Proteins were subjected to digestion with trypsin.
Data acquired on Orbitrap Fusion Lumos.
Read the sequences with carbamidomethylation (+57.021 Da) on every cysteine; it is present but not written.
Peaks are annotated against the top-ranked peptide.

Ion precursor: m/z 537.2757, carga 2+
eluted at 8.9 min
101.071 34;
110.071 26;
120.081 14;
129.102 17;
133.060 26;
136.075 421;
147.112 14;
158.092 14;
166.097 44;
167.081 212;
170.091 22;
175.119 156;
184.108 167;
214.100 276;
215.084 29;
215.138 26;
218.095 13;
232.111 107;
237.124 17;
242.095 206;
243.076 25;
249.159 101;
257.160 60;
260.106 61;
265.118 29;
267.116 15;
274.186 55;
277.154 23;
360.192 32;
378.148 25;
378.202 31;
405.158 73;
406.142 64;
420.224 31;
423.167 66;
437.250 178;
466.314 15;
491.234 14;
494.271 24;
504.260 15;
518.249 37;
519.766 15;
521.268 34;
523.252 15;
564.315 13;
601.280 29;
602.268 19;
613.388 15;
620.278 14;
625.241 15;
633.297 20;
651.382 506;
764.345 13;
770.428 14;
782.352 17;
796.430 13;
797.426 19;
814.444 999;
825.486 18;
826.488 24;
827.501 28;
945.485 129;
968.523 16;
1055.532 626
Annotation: y1 +R = 175.119 | y2 +V = 274.186 | y3 +Y = 437.250 | y5 +IT = 651.382 | y6 +Y = 814.444 | y7 +M = 945.485 | b2 +QM = 260.106 | b3 +Y = 423.167 | y1-NH3 = 158.092 | y2-NH3 = 257.160 | y3-NH3 = 420.224 | y4-NH3 = 521.268 | y6-H2O = 796.430 | b2-H2O = 242.095 | b3-H2O = 405.158 | b3-NH3 = 406.142 | b5-NH3 = 620.278 | b6-H2O = 782.352 | a1 = 101.071 | a2 = 232.111 | internal IT = 215.138 | internal TY-CO = 237.124 | internal YI-CO = 249.159 | internal TY = 265.118 | internal YI = 277.154 | internal YIT-H2O = 360.192 | internal YIT = 378.202 | immonium Y = 136.075
Putative IDs: {"QMYITYVR": 0.99}
Modifications: none
Formula: C49H76N12O13S
Calculated monoisotopic mass: 1072.5376 Da
Precursor error: -0.7 ppm
Backbone bonds with an ion: 6 of 7
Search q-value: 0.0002
Measured neutral mass: 1072.537 Da
Order taken from the database: I4-T5